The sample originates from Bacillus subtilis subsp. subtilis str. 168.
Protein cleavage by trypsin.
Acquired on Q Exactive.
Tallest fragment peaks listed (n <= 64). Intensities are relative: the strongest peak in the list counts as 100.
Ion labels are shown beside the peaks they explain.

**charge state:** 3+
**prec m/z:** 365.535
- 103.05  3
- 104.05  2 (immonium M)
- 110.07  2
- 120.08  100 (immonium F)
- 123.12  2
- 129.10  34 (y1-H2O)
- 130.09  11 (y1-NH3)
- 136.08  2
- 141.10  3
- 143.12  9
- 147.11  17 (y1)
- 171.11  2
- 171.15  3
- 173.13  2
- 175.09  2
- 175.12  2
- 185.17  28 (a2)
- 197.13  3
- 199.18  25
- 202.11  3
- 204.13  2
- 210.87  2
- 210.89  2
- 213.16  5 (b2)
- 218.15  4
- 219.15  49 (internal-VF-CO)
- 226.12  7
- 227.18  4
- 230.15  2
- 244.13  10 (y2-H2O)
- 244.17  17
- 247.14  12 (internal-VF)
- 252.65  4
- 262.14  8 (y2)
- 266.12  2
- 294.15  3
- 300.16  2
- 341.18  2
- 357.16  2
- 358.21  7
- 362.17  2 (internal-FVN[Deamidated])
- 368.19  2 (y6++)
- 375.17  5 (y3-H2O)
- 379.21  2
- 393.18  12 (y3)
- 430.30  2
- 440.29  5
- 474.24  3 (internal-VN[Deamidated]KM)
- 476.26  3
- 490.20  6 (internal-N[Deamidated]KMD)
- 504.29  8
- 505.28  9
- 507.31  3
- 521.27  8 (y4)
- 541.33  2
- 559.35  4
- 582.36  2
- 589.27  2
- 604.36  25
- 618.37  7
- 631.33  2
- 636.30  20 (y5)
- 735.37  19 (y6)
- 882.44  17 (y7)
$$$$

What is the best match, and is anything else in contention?
IVFVN[Deamidated]KMDK
Certainty: 99%
Competing matches: none

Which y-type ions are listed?
y1, y2, y3, y4, y5, y6 and y7.

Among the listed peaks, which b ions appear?
b2.

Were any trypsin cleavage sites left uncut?
Count: 1. Location: after K6.

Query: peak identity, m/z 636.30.
Peak m/z 636.30 -> y5: the last 5 residues (NKMDK), charge 1+.